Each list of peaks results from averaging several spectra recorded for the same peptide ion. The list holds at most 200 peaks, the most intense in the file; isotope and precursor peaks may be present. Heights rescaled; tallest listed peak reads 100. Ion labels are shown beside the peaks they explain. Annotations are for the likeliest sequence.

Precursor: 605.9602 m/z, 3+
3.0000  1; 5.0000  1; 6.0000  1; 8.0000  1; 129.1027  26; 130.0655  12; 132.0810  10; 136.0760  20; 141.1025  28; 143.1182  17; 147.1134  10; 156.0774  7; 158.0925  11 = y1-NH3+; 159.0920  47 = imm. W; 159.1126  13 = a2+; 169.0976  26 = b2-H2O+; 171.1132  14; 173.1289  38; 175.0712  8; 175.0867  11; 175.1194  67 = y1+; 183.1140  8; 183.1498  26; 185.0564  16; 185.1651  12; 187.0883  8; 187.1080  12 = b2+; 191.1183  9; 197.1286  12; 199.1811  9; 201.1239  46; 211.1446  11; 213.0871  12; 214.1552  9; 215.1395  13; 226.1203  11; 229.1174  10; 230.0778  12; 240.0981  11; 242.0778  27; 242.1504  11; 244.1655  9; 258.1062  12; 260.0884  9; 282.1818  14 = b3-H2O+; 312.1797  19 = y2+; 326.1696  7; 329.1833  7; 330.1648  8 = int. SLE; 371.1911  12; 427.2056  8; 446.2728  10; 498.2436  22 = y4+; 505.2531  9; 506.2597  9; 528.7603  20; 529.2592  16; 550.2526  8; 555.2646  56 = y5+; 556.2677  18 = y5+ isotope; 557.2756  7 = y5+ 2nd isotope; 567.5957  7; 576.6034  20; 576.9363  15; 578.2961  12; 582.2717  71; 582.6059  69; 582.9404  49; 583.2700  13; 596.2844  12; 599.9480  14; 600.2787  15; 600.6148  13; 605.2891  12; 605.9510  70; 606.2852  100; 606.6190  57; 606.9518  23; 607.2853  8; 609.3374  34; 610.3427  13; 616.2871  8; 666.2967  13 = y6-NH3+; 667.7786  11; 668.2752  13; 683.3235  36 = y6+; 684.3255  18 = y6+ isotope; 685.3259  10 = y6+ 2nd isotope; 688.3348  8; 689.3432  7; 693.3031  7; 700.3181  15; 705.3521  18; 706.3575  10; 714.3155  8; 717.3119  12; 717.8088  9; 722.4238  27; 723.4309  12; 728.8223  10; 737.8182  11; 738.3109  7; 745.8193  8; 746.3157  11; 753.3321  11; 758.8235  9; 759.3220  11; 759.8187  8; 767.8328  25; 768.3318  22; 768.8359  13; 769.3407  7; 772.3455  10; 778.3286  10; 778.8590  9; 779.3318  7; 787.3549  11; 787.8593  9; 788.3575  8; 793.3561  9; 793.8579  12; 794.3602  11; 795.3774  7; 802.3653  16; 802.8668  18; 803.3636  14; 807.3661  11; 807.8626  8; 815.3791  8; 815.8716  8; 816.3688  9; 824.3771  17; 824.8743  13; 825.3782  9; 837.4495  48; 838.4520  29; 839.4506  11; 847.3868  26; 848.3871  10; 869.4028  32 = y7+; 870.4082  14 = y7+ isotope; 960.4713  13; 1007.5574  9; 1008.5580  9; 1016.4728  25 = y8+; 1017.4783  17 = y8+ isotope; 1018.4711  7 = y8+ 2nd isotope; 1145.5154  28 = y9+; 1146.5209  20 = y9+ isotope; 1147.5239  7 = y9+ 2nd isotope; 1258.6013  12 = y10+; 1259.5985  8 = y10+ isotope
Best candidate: VSLEQ[Deamidated]IEFWQGGEHR - secure
Calculated mass: 1814.8588 Da
Share of listed intensity explained: 23%
Source protein: Pyridoxine/pyridoxamine 5'-phosphate oxidase (pdxH, P0AFI7)
Position in protein: 183-197

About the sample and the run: Sample origin: Escherichia coli. Fragmentation technique: HCD.